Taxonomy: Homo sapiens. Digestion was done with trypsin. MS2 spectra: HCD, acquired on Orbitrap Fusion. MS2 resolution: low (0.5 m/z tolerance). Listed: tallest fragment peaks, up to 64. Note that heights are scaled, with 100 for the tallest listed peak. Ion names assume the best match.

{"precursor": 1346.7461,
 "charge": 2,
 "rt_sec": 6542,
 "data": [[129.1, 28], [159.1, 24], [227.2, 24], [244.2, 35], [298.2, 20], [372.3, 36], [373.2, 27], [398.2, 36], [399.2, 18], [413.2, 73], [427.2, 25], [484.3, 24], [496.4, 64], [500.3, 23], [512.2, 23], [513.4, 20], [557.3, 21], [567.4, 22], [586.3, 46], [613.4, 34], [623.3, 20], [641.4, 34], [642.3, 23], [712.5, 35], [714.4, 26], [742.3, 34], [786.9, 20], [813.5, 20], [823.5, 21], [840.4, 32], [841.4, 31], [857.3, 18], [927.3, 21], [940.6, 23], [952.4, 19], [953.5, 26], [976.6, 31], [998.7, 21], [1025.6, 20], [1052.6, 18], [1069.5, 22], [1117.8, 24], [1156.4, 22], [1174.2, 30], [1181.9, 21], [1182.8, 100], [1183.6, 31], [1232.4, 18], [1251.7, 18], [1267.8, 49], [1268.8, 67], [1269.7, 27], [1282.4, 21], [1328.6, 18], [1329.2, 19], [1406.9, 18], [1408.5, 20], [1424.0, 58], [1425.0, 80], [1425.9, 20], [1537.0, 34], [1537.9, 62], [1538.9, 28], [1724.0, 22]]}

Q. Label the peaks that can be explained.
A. 244.2: y2 +PK | 372.3: y3 +K | 500.3: y4 +Q | 613.4: y5 +L | 712.5: y6 +V | 840.4: y7 +Q | 953.5: y8 +L | 1267.8: y11 +SNL | 1424.0: y13 +GV | 1537.0: y14 +L | 427.2: b4 | 742.3: b7 +EAD | 1156.4: b11 | 1269.7: b12 +L | 129.1: y1-H2O | 227.2: y2-NH3 | 952.4: b9-H2O | 714.4: a7 | 813.5: a8 | 823.5: y7-NH3 or b8-H2O

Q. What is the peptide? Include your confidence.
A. ISEPEADVESVLGVSNLLQVLQKPK
Probability correct: 99%

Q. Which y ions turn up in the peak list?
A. y2, y3, y4, y5, y6, y7, y8, y11, y13 and y14.

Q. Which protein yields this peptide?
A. E3 ubiquitin-protein ligase listerin (LTN1, O94822), residues 502 to 526.

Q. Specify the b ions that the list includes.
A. b4, b7, b11 and b12.